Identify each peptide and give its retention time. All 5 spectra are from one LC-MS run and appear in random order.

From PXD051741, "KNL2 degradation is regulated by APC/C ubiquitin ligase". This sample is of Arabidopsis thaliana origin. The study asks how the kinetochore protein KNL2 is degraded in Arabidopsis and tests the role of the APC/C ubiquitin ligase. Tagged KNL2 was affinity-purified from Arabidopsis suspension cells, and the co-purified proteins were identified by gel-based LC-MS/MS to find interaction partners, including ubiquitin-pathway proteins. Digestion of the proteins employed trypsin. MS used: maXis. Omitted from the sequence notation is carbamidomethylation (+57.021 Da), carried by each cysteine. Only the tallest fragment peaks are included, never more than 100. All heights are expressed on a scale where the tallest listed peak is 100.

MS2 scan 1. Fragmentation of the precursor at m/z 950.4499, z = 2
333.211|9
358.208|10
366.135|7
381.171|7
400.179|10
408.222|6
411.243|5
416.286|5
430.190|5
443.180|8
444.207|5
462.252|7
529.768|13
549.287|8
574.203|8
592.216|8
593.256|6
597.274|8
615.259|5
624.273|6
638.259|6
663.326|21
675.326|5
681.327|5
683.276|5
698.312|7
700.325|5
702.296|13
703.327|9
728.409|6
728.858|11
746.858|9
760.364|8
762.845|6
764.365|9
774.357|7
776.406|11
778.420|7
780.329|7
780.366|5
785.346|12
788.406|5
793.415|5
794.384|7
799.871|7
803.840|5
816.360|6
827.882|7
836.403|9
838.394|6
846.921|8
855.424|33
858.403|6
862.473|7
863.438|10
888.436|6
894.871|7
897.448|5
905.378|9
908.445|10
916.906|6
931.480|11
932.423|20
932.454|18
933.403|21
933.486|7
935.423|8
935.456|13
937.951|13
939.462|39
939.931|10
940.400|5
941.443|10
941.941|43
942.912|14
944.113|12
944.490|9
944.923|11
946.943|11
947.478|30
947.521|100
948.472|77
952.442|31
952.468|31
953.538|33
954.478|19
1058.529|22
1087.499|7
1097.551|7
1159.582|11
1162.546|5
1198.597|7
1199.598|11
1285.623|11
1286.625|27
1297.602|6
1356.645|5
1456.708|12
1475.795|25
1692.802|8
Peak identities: 333.211: y3, 400.179: b4, 430.190: int(NSEV), 444.207: int(LNSE), 462.252: y4, 549.287: y5, 597.274: b6-H2O, 615.259: b6, 663.326: y6, 702.296: b7, 776.406: y7, 785.346: b8-H2O, 827.882: y16-NH3²⁺, 836.403: y16²⁺, 863.438: y8, 932.423: b9-H2O, 932.454: y9-H2O, 933.403: b9-NH3, 941.443: prec-H2O²⁺, 941.941: prec-NH3²⁺, 1097.551: y10, 1198.597: y11, 1285.623: y12
Interpretation: LDGNSQSTFSSLNSEVSK
Confidence: 99%
Also possible: none found
Eluted at 38.7 min

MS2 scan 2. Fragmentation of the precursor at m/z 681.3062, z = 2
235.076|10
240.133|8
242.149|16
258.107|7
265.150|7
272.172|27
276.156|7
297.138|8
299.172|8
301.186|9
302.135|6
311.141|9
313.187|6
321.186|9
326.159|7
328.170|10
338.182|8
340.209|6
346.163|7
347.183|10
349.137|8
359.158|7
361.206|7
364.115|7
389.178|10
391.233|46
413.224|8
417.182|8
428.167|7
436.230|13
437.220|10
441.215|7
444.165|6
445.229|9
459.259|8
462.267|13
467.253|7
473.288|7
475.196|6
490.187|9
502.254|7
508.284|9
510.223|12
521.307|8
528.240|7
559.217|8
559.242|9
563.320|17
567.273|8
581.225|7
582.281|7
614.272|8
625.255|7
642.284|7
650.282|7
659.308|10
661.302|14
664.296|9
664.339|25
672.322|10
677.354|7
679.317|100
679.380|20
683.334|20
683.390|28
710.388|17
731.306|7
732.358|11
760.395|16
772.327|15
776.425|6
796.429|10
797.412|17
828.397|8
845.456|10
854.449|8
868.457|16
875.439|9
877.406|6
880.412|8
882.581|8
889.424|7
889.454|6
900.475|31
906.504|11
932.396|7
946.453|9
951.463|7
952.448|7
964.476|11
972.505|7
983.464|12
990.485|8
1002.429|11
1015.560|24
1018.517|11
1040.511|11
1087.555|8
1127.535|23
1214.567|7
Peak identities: 235.076: b2, 258.107: b3-CH4SO, 347.183: y6-NH3²⁺, 391.233: y3, 462.267: y4, 563.320: y5, 710.388: y6, 797.412: y7, 868.457: y8, 983.464: y9, 1040.511: y10, 1127.535: y11, 1214.567: y12
Interpretation: M(+15.99)SSGDASFTAPFK
Confidence: 99%
Also possible: none found
Eluted at 37.3 min

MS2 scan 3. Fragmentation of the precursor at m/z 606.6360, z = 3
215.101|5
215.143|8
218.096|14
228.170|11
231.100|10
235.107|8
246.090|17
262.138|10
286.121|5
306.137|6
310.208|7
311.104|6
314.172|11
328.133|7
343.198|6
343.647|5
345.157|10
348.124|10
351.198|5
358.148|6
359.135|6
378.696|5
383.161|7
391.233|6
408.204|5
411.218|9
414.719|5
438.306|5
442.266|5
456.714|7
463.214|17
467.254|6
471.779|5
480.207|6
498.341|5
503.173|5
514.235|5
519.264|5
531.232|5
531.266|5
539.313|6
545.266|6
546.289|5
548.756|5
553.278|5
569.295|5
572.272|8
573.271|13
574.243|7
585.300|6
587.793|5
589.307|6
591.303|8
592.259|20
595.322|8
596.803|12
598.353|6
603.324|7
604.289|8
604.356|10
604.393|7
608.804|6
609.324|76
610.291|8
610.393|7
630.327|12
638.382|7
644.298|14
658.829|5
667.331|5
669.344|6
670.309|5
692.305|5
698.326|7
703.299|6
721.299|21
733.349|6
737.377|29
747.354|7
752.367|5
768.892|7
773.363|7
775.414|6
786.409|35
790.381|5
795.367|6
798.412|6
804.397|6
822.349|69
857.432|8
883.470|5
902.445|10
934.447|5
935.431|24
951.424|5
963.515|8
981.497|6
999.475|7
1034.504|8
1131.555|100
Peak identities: 218.096: a2, 246.090: b2, 262.138: y2, 314.172: int(VDV), 328.133: b3-NH3, 343.198: int(DVK), 345.157: b3, 438.306: int(KPVI), 442.266: int(VDVK), 463.214: y4, 574.243: y5-H2O, 592.259: y5, 630.327: y11²⁺, 669.344: b6-H2O, 721.299: y6, 737.377: y13²⁺, 822.349: y7, 883.470: b8, 935.431: y8, 1034.504: y9, 1131.555: y10
Interpretation: NMVDVKPVITEESNDK
Confidence: 99%
Also possible: none found
Eluted at 34.5 min

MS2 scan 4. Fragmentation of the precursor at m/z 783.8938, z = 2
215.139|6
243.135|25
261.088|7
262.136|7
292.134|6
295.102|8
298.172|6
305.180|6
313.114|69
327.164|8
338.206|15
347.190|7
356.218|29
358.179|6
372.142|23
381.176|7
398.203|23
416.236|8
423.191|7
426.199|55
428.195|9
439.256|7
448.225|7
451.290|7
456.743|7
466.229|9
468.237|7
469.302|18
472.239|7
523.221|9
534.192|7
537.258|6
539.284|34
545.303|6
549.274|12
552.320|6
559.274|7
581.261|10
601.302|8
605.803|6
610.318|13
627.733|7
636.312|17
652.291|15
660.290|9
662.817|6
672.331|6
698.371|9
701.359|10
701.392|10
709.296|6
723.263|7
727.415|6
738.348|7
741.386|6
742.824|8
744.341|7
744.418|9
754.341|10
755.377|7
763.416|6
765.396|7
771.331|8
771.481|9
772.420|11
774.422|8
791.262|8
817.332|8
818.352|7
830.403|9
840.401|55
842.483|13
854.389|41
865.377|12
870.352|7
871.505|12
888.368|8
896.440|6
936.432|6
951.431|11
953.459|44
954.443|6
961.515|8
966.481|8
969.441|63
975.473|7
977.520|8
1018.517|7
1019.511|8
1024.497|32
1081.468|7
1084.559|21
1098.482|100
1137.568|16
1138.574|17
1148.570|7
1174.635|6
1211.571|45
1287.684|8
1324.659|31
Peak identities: 215.139: a2, 243.135: b2, 338.206: b3-H2O, 356.218: b3, 448.225: y3, 451.290: b4-H2O, 469.302: b4, 549.274: y4, 636.312: y5, 662.817: y11²⁺, 840.401: y7, 951.431: y8-H2O, 969.441: y8, 1018.517: b9, 1081.468: y9-NH3, 1098.482: y9, 1211.571: y10, 1324.659: y11
Interpretation: ELLLEEGFSTWSR
Confidence: 99%
Also possible: none found
Eluted at 61.8 min

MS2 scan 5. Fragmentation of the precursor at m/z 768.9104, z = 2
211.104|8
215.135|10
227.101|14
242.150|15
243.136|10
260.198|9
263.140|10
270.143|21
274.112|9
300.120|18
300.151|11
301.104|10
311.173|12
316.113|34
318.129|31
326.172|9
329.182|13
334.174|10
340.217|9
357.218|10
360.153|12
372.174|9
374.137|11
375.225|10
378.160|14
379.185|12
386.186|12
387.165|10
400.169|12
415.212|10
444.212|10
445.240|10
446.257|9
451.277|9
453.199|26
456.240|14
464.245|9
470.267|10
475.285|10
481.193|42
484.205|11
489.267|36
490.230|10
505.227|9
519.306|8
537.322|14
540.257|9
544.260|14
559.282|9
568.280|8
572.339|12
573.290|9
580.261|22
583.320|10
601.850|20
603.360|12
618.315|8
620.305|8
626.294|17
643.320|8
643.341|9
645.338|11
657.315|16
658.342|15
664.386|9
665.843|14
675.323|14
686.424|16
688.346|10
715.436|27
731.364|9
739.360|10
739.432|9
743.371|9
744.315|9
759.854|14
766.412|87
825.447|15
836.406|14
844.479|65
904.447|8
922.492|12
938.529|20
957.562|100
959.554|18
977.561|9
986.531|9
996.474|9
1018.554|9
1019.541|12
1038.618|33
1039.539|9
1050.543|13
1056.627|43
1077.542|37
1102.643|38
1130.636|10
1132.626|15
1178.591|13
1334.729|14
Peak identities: 300.120: b3-H2O, 318.129: b3, 375.225: y3, 453.199: a4, 481.193: b4, 489.267: y4, 580.261: b5, 715.436: y6, 844.479: y7, 957.562: y8, 1038.618: y9-H2O, 1056.627: y9, 1334.729: y11
Interpretation: TTDYVLEILNLDK
Confidence: 99%
Also possible: none found
Eluted at 67.7 min